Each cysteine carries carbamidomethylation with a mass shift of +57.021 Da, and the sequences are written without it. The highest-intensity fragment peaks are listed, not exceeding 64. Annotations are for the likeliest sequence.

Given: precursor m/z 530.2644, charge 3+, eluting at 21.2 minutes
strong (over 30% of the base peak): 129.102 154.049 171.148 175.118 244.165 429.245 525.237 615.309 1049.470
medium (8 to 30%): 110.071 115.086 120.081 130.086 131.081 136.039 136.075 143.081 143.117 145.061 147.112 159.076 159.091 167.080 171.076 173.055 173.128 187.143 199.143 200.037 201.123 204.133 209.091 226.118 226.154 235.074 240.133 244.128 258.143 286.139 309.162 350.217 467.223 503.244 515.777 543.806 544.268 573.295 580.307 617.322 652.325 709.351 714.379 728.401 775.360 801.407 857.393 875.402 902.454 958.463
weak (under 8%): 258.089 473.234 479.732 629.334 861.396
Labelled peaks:
129.10	y1-H2O
244.17	y2
615.31	y7
429.25	y5
902.45	y10
801.41	y9
147.11	y1
652.33	y14^2
544.27	y6
226.12	internal-GAP
226.15	y2-H2O
130.09	y1-NH3
258.14	a3
173.06	b2
286.14	b3
857.39	b9-H2O
714.38	y8
875.40	b9
515.78	y11^2
573.30	y12^2
145.06	a2
Putative peptide: DGLSADKTSVADGGAPK
P(correct): 99%
Mods: none
Formula: C65H109N19O27
Theoretical neutral mass: 1587.7740 Da
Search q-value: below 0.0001
Organism: Phaeodactylum tricornutum
Observed mass: 1587.771 Da

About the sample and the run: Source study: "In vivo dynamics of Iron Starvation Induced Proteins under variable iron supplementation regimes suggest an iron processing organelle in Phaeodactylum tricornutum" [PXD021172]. organism=Phaeodactylum tricornutum. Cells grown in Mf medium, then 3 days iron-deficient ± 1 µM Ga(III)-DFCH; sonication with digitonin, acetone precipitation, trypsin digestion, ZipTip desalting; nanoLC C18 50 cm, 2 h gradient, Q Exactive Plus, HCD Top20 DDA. Sample conditions: material: cells. enzyme=trypsin. Instrument used: Q Exactive Plus.